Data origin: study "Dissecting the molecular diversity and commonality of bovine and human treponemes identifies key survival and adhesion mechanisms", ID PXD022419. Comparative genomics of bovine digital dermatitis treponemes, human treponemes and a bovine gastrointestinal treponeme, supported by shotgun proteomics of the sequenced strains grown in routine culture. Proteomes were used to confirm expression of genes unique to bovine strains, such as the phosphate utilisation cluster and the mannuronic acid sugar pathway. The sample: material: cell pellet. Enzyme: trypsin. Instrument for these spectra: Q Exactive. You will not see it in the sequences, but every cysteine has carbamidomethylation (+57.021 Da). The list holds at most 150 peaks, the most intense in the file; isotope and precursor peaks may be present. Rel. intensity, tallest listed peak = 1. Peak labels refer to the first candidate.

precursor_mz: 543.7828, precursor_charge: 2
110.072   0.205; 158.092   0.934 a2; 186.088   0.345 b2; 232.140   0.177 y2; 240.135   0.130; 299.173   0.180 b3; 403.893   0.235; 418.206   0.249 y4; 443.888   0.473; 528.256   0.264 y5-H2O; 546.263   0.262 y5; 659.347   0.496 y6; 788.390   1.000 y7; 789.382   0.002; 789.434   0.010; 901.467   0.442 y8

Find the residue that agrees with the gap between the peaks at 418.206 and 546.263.
The observed gap, 128.057, agrees with the residue mass of glutamine (Q), 128.059.

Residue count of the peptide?
10 residues.

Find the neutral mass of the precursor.
1085.551 Da, calculated as (m/z − 1.00728) × 2.

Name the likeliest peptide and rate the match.
NAIEIQGEGR (99%)

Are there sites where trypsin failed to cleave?
It has none.